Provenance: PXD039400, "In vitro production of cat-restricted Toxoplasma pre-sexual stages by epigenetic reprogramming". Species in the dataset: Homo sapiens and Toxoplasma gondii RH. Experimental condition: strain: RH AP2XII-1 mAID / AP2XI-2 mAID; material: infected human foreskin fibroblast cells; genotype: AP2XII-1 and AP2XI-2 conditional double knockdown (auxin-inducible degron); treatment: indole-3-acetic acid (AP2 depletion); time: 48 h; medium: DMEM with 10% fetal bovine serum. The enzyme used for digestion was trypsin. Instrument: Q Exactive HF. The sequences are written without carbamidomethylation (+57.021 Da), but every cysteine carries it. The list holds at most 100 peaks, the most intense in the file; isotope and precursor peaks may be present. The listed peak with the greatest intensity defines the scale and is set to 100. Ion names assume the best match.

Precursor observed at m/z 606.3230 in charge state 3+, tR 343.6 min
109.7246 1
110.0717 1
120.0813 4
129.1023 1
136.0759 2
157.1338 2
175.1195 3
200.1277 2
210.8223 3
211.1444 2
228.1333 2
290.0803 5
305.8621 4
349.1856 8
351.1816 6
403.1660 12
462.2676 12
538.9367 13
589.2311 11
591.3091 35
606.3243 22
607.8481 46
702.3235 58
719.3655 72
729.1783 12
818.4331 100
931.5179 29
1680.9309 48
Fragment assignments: 175.12 is y1, 228.13 is VQ internal, 290.08 is b2, 349.19 is y3, 351.18 is y6-H2O(2+), 403.17 is b3, 462.27 is y4, 591.31 is y5, 606.32 is p(3+), 702.32 is b6, 719.37 is y6, 818.43 is y7, 931.52 is y8
Candidate peptides:
- CELIDAIAIVQELSSR | very strong
Modified residues: only the fixed ones | Mass error: +3.9 ppm | Explained intensity: 71% | Bond coverage: 10 of 15 | Precursor neutral mass: 1815.947 Da | Residues whose order the peaks leave open: C1-E2, I4-A6, I7-A8